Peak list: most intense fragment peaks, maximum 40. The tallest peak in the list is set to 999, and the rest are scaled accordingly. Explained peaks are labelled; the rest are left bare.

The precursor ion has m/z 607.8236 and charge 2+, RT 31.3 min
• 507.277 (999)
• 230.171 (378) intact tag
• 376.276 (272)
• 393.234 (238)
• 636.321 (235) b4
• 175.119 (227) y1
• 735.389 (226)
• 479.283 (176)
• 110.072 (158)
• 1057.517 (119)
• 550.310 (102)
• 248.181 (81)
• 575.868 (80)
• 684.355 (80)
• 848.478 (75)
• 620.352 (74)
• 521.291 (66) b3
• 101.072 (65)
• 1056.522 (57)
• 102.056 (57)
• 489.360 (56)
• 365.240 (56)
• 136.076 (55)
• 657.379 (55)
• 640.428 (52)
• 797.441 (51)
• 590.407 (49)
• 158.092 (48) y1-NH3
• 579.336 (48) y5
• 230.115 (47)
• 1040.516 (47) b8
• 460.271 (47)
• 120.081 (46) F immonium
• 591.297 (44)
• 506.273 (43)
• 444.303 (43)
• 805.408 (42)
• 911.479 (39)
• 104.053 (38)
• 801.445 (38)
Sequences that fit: {"[TMT6plex]-GFSDFSGLR": "35%", "[TMT6plex]-GFSYLNER": "25%"}
Observed mass: 1213.633 Da

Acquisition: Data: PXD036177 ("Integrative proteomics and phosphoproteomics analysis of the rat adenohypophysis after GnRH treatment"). The sample was sourced from Rattus norvegicus. Experimental condition: material: adenohypophysis; multiplexed conditions: negative control and GnRH (gonadorelin) treated. The digestion used trypsin. Acquisition: HCD on Q Exactive HF.